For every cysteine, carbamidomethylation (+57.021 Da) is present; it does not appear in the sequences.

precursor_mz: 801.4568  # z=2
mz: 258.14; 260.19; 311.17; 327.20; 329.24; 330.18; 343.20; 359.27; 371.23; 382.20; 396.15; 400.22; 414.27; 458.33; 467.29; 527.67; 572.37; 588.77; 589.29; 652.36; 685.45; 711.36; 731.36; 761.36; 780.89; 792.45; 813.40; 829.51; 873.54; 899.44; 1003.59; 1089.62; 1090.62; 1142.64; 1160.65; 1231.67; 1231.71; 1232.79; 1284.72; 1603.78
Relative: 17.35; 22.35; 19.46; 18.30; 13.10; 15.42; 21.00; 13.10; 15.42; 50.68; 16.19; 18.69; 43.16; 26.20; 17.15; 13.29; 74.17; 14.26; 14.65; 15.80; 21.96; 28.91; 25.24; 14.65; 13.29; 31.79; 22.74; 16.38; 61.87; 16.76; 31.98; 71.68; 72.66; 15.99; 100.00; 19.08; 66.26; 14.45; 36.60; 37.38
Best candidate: LSVAAASETSLNVVLK [secure]
Modified residues: none; Elemental formula: C70H124N18O24; Monoisotopic mass: 1600.9036 Da; Share of listed intensity explained: 56%; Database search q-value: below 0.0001; Observed mass: 1600.899 Da
Fragment ions:
260.19 → y2 +LK
359.27 → y3 +V
458.33 → y4 +V
572.37 → y5 +N
685.45 → y6 +L
873.54 → y8 +TS
1089.62 → y10 +SE
1160.65 → y11 +A
1231.67 → y12 +A
371.23 → b4
1142.64 → y11-H2O
1284.72 → y13-H2O
711.36 → b8-H2O
899.44 → b10-H2O
792.45 → precursor-H2O²⁺
258.14 → internal SVA
327.20 → internal LNV
1090.62 → y10 iso1

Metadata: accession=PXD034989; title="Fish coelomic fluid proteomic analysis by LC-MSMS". Digest: trypsin. Instrument for these spectra: timsTOF Pro.